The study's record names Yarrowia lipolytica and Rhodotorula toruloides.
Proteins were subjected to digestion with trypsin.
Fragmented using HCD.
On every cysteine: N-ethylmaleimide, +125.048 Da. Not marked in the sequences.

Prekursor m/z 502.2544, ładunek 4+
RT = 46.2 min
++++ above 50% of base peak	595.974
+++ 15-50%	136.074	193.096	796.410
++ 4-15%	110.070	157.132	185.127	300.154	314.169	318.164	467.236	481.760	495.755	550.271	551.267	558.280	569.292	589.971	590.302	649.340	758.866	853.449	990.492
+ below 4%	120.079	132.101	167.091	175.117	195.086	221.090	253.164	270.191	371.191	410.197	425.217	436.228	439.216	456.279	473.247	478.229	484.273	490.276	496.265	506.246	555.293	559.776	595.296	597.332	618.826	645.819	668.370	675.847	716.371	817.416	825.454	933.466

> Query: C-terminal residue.
Arginine (R)

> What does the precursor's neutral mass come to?
2004.988 Da, where the mass equals 4 times (m/z − 1.00728).

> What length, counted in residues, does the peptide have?
A total of 17 residues.

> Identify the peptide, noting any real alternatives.
GYLRPETAQGHFVNFNR (confident, 99%)

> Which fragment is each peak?
110.070 [imm. H] | 120.079 [imm. F] | 136.074 [imm. Y] | 167.091 [internal-GH-CO] | 175.117 [y1] | 193.096 [a2] | 195.086 [internal-GH] | 221.090 [b2] | 270.191 [internal-LR] | 436.228 [y3] | 467.236 [y7(2+)] | 473.247 [b4-NH3] | 490.276 [b4] | 506.246 [y13(3+)] | 550.271 [y4] | 551.267 [y9-NH3(2+)] | 558.280 [y14(3+)] | 559.776 [y9(2+)] | 595.296 [y10(2+)] | 595.974 [y15(3+)] | 645.819 [y11(2+)] | 649.340 [y5] | 716.371 [b6] | 758.866 [y13(2+)] | 796.410 [y6] | 817.416 [b7] | 933.466 [y7] | 990.492 [y8]

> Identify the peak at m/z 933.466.
The m/z 933.466 peak is y7, meaning the last 7 residues (HFVNFNR), charge 1+.

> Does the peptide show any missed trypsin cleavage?
Missed sites: 0.